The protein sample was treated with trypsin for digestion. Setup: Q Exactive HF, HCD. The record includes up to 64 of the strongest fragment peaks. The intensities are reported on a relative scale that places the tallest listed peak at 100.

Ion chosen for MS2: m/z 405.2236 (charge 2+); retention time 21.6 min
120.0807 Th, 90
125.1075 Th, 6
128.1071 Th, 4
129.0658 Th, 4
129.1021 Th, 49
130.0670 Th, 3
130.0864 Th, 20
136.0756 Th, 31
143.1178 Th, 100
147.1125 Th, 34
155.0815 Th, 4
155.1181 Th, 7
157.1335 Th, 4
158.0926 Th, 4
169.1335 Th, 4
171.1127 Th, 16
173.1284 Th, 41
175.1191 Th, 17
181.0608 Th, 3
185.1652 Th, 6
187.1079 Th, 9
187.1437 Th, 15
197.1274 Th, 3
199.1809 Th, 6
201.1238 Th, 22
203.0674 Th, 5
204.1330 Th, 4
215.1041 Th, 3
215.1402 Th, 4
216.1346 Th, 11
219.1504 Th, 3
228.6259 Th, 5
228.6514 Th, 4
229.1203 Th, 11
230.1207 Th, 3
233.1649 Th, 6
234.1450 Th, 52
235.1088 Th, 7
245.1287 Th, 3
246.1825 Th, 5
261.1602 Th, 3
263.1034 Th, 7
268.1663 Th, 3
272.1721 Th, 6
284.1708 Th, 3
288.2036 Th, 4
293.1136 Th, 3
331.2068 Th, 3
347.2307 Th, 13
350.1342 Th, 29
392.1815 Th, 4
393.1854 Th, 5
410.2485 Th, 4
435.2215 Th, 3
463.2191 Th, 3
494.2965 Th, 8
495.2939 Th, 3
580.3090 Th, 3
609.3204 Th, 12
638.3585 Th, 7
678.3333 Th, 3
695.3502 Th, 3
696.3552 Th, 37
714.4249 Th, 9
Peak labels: 147.1125 y1; 234.1450 y2; 347.2307 y3; 494.2965 y4; 609.3204 y5; 696.3552 y6; 201.1238 b2; 463.2191 b4; 129.1021 y1-H2O; 130.0864 y1-NH3; 216.1346 y2-H2O; 173.1284 a2; 435.2215 a4; 203.0674 int(SD); 233.1649 int(FI-CO); 235.1088 int(DF-CO); 261.1602 int(FI); 263.1034 int(DF); 350.1342 int(SDF); 120.0807 F immonium
Best match: LSDFISK (confidence 99%)
Modified residues: none | Formula: C37H60N8O12 | Theoretical neutral mass: 808.4331 Da | Intensity explained: 56% | Bonds covered: 6 of 6 | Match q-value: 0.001 | Neutral mass: 808.433 Da | Residues whose order the peaks leave open: none